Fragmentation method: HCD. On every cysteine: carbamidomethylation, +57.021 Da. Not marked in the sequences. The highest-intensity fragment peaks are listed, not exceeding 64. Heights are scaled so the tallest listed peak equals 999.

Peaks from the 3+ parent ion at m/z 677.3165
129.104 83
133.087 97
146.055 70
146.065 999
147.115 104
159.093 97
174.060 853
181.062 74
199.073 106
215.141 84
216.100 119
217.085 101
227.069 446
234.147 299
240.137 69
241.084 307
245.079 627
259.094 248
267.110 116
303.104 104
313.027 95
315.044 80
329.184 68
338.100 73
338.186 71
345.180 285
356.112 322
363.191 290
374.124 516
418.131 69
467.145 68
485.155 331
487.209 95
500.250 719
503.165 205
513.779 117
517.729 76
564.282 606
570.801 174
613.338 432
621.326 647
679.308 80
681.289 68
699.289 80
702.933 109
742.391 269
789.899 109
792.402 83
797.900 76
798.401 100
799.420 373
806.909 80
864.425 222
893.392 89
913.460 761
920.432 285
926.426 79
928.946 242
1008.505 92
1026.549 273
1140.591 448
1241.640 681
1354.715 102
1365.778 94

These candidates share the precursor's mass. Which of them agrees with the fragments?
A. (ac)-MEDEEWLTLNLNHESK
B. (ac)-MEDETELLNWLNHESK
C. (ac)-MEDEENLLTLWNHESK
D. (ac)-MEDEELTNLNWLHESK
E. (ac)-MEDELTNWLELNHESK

(ac)-MEDEELTNLNWLHESK (D). b and y ions matched to peaks: 12 for A, 14 for B, 13 for C, 21 for D and 11 for E.

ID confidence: firm
Explained peaks:
  129.104 y1-H2O+
  146.065 a1+
  147.115 y1+
  159.093 imm(W)
  174.060 b1+
  199.073 internal ES-H2O
  215.141 internal LT
  216.100 internal TN
  217.085 internal ES
  227.069 internal ED-H2O
  234.147 y2+
  241.084 internal EE-H2O
  245.079 internal ED
  259.094 internal EE
  267.110 internal HE
  303.104 b2+
  329.184 internal LTN
  345.180 y3-H2O+
  356.112 internal EDE-H2O
  363.191 y3+
  374.124 internal EDE
  418.131 b3+
  487.209 internal DEEL
  500.250 y4+
  503.165 internal EDEE
  513.779 y8++
  570.801 y9++
  613.338 y5+
  621.326 y10++
  742.391 y12++
  797.900 y13-H2O++
  798.401 y13-NH3++
  799.420 y6+
  806.909 y13++
  864.425 y14++
  913.460 y7+
  920.432 y15-NH3++
  928.946 y15++
  1026.549 y8+
  1140.591 y9+
  1241.640 y10+
  1354.715 y11+